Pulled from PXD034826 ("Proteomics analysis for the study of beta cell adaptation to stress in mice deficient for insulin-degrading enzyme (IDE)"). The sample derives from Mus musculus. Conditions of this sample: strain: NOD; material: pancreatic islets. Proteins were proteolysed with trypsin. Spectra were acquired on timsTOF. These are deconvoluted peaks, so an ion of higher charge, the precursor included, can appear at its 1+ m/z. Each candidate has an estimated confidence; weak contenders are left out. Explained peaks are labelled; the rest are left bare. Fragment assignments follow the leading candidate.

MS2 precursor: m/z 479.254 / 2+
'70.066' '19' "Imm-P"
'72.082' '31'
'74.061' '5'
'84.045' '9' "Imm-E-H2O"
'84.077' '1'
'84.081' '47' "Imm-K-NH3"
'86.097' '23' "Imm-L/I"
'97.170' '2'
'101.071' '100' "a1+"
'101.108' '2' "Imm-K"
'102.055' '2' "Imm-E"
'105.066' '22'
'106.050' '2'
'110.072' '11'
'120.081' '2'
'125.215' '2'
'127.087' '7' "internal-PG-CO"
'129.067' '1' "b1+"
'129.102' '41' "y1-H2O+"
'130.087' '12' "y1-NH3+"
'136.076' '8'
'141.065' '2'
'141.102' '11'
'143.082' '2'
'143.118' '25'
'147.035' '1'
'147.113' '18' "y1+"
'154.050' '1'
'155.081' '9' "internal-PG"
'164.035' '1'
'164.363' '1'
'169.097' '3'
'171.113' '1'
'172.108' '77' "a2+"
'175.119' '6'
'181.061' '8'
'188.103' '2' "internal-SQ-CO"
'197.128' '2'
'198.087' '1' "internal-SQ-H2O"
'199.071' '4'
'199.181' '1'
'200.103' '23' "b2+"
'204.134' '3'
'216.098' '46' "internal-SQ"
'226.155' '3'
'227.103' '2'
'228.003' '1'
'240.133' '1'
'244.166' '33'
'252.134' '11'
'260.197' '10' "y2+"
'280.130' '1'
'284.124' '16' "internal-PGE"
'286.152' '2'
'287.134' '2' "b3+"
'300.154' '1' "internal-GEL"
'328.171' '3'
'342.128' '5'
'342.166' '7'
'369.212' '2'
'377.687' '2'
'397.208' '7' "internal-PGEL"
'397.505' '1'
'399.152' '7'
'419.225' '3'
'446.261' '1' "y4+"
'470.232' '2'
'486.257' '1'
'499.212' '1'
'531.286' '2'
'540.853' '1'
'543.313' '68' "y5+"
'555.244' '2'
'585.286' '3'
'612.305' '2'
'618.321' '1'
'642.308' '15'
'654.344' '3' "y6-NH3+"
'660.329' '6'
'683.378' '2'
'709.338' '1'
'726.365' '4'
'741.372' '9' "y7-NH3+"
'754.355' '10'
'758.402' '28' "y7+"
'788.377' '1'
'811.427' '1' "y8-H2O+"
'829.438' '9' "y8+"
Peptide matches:
1. (cam)-AASQPGELK [0.85]
2. other [0.15]
Calculated mass: 956.4927 Da
Share of listed intensity explained: 67%
Cleavages seen: 7 of 8
Protein match: Carboxypeptidase E (Cpe, Q00493)
Taxon: Mus musculus
Precursor neutral mass: 956.493 Da